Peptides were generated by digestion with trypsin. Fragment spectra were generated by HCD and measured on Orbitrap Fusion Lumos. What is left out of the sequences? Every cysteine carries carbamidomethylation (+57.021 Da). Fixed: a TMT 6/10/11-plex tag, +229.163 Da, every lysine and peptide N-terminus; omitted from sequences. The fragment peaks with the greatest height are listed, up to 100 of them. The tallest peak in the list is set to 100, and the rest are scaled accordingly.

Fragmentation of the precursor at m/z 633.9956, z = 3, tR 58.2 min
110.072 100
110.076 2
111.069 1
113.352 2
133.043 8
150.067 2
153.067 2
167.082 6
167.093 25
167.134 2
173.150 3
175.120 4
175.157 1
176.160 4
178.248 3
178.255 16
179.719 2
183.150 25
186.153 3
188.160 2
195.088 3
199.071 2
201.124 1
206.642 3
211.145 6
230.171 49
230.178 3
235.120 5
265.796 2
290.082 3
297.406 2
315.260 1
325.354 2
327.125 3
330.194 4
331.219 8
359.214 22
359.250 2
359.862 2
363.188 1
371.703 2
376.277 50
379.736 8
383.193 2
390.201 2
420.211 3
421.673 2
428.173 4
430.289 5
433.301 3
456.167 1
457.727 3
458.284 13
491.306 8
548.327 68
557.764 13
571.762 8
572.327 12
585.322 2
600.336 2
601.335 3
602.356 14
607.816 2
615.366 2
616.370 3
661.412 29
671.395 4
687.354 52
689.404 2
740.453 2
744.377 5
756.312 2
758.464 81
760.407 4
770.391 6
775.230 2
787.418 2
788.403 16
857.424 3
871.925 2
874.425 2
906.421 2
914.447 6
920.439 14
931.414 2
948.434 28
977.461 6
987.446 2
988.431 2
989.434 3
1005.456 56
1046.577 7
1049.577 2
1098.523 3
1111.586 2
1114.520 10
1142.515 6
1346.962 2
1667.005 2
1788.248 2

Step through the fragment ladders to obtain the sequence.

A precursor at m/z 633.9956 with charge 3+ means a neutral mass of 1898.965 Da.

y series (read from the C-terminus; start 19.018, water plus a proton):
y1 376.277: +357.259 = K(+229.16)
y2 491.306: +115.029 = D
y3 548.327: +57.021 = G
y4 661.412: +113.085 = L/I
y5 758.464: +97.052 = P
MH+ - last y ion: 1141.51 = a stretch that the mass alone does not identify

b ladder (N-terminus first), start = proton (1.007):
b1 359.214: +358.207 = E with the terminal +229.16
b2 458.284: +99.070 = V
b3 572.327: +114.043 = N
b4 687.354: +115.027 = D
b5 788.403: +101.049 = T
b6 948.434: +160.031 = C(+57.02)
b7 1005.456: +57.022 = G
b8 1142.515: +137.059 = H

The peptide that matches is EVNDTCGHPIGDK, with a calculated mass of 1898.956 Da. Caveat: nothing in these steps tells L from I.

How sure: 99%
Assignments:
110.072 Imm-H
133.043 Imm-C(cam)
167.093 internal GH-28
183.150 internal PI-28
195.088 internal GH
211.145 internal PI
230.171 cleaved tag
235.120 internal HP
331.219 a1
359.214 b1
359.250 y1-17
376.277 y1
379.736 y5^2+
383.193 internal PIGD
430.289 a2
456.167 internal TCGH
458.284 b2
491.306 y2
548.327 y3
571.762 b8^2+
572.327 b3
661.412 y4
687.354 b4
740.453 y5-18
758.464 y5
760.407 a5
770.391 b5-18
788.403 b5
920.439 a6
931.414 b6-17
948.434 b6
977.461 a7
987.446 b7-18
988.431 b7-17
989.434 b7-17 isotope
1005.456 b7
1114.520 a8
1142.515 b8